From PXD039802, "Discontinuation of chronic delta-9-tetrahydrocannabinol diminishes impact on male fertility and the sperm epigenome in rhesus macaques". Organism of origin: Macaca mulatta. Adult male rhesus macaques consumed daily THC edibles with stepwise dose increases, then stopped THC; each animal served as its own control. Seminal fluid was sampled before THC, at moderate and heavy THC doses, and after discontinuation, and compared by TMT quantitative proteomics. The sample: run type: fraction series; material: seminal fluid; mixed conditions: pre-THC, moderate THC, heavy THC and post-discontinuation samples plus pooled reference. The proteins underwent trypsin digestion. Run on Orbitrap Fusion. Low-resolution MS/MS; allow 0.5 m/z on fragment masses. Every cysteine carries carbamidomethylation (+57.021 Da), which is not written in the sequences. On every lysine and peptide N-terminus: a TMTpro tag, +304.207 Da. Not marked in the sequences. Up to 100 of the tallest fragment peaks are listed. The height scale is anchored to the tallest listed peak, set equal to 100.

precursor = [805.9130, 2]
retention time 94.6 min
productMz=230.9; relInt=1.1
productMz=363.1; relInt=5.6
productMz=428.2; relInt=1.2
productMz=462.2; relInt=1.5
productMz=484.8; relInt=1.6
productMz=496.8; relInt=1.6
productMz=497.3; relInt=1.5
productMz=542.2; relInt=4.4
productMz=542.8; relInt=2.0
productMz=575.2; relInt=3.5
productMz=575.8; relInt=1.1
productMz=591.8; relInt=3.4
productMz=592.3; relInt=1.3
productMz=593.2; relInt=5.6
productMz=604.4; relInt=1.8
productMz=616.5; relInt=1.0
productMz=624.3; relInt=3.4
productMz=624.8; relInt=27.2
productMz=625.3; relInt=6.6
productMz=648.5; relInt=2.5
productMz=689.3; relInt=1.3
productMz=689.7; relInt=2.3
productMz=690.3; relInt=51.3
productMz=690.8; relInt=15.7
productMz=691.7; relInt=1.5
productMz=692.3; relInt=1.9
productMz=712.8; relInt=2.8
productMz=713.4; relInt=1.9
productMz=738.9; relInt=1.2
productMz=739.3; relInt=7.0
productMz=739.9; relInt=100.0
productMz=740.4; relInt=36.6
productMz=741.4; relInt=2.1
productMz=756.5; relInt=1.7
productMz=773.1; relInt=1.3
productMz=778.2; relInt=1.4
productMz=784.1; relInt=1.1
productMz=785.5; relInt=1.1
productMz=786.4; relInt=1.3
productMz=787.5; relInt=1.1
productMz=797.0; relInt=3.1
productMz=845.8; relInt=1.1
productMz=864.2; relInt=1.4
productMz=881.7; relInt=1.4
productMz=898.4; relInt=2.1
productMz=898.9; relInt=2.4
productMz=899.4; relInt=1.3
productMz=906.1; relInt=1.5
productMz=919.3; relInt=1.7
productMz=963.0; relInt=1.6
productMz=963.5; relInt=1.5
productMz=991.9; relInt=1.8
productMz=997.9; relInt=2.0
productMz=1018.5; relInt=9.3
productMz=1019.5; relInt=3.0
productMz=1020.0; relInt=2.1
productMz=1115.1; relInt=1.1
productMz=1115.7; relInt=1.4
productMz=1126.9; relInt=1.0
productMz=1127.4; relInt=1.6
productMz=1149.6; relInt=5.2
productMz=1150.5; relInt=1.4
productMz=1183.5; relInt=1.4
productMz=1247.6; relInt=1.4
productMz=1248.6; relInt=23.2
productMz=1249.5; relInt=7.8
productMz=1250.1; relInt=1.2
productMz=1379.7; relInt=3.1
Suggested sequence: NLDSNAVMVMVN, high
Calculated monoisotopic mass: 1609.8129 Da | Mass error: -0.9 ppm | Bonds covered: 4 of 11 | Precursor neutral mass: 1609.811 Da | Order not shown by the fragments: N1-V7, V11-N12
Assignments: 363.1 (y3+ +MVN) | 593.2 (y5+ +MV) | 1018.5 (b7+) | 1149.6 (b8+ +M) | 1248.6 (b9+ +V) | 1379.7 (b10+ +M) | 575.2 (y5-H2O+) | 797.0 (p-H2O++) | 1019.5 (b7+ M+1) | 1150.5 (b8+ M+1) | 1249.5 (b9+ M+1)